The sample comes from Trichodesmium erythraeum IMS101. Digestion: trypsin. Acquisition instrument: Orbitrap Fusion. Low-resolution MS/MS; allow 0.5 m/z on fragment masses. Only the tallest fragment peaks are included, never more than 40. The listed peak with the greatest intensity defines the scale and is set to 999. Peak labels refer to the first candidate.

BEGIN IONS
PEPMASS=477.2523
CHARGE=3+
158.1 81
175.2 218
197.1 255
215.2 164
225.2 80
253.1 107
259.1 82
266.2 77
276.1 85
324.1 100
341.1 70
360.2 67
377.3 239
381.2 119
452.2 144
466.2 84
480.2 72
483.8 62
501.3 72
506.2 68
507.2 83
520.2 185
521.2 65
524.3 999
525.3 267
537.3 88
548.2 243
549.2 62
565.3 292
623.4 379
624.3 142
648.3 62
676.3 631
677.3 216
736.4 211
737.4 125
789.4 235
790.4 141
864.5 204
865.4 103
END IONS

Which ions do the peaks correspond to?
175.2 -> y1 +R; 276.1 -> y2 +T; 377.3 -> y3 +T; 524.3 -> y4 +F; 623.4 -> y5 +V; 736.4 -> y6 +I; 864.5 -> y7 +Q; 501.3 -> y8(2+) +H; 158.1 -> y1-NH3; 259.1 -> y2-NH3; 506.2 -> y4-H2O; 507.2 -> y4-NH3; 225.2 -> b2-H2O; 548.2 -> b5-H2O; 676.3 -> b6-H2O; 789.4 -> b7-H2O; 215.2 -> a2; 525.3 -> y4 isotope; 549.2 -> b5-H2O isotope; 624.3 -> y5 isotope; 677.3 -> b6-H2O isotope; 737.4 -> y6 isotope; 790.4 -> b7-H2O isotope; 865.4 -> y7 isotope

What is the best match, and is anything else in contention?
ELADHQIVFTTR
Posterior probability: 99%

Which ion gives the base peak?
That's y4 at m/z 524.3, in other words the last 4 residues (FTTR), charge 1+.

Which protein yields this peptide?
Succinylglutamate desuccinylase/aspartoacylase (Tery_3439, Q10YZ2), residues 291 to 302.